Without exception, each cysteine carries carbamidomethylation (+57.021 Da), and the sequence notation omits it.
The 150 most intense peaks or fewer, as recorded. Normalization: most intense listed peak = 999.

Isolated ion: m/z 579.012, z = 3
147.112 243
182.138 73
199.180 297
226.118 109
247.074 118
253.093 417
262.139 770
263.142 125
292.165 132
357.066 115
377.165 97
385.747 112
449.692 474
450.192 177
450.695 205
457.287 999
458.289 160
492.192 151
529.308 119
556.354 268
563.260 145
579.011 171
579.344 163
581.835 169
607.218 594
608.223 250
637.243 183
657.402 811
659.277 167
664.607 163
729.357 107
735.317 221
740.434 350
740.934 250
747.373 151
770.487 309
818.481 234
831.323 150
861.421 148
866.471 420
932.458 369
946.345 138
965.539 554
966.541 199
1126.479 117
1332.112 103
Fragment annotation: {"147.112": "y_1", "457.287": "y_4", "556.354": "y_5", "657.402": "y_6", "770.487": "y_7", "385.747": "y_7++", "740.434": "y_15++", "818.481": "y_17++", "866.471": "b_10", "965.539": "b_11", "579.011": "precursor+++", "458.289": "y_4 13C", "579.344": "precursor+++ 13C", "740.934": "y_15++ 13C", "966.541": "b_11 13C"}
Match: VGVGGDKGPVVLTVPGRK
Match probability: 90%
PTMs: none
Formula: C77H135N23O22
Calculated mass: 1734.0152 Da
Share of listed intensity explained: 44%
Cleavages seen: 8 of 17

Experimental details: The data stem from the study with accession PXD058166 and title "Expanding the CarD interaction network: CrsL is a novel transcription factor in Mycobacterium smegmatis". The sample derives from Mycolicibacterium smegmatis. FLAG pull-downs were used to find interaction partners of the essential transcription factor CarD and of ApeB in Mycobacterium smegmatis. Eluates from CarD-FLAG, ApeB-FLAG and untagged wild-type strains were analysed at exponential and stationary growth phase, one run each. Anti-FLAG M2 resin immunoprecipitation from lysates, elution with 3x FLAG peptide, tryptic digestion; nanoLC on Acclaim PepMap100 50 cm column coupled to Orbitrap Fusion Lumos, label-free. Experimental condition: material: cells; genotype: wild type (untagged); time: stationary phase (24 h); medium: Middlebrook 7H9 with 0.2% glycerol and 0.05% Tween 80; extract: anti-FLAG immunoprecipitation eluate. The proteins had been digested by trypsin. Mass spectrometer: Orbitrap Fusion Lumos. Fragmentation method: HCD.